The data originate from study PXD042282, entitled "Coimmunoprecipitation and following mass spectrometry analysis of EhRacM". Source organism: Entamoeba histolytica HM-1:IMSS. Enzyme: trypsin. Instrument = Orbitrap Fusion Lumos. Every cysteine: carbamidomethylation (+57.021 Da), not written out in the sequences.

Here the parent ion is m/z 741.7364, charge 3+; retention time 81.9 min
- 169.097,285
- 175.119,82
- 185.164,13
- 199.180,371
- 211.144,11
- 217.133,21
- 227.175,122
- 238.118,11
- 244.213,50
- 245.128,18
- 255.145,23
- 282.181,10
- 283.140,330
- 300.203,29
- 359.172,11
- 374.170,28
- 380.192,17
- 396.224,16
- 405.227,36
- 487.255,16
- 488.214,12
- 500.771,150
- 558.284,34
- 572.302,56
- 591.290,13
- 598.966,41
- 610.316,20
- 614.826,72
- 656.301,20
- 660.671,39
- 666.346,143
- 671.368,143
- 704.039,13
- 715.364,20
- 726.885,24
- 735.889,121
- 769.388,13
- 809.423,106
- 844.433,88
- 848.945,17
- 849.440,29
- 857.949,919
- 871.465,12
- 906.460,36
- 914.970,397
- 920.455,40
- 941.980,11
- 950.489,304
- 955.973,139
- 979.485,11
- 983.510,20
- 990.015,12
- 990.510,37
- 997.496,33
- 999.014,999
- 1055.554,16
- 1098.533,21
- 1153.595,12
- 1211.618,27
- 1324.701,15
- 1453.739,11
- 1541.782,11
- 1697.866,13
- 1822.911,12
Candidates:
* ILPANPFEILDRPGVGEVMR	very high
Mods: none
Precursor mass error: -0.4 ppm
Explained intensity: 90%
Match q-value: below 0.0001
Neutral mass: 2222.187 Da
Assignments: y18(2+) 999.014, y15(2+) 857.949, y16(2+) 914.970, a2 199.180, PAN internal 283.140, y17(2+) 950.489, PA internal 169.097, y9(2+) 500.771, y18(3+) 666.346, y12(2+) 671.368, b2 227.175, y13(2+) 735.889, y14(2+) 809.423, y8 844.433, y1 175.119, y11(2+) 614.826, y18-17(2+) 990.510, y3 405.227, y16-17(2+) 906.460, y10(2+) 558.284, y15-17(2+) 849.440, PFE internal 374.170, y11-17 1211.618, y13-18(2+) 726.885, y10-17 1098.533, PF-28 internal 217.133, y9-17 983.510, PFEILD internal 715.364, PANPFE internal 656.301, PF internal 245.128, y15-18(2+) 848.945, PANP internal 380.192, LPAN internal 396.224, PFEI internal 487.255, y19(2+) 1055.554, y12-17 1324.701, y15-17 1697.866, y19(3+) 704.039, y5 591.290, NPFE internal 488.214, y18-18(2+) 990.015, LP internal 211.144, y13-17 1453.739, NPF internal 359.172, y17-17(2+) 941.980, LPA internal 282.181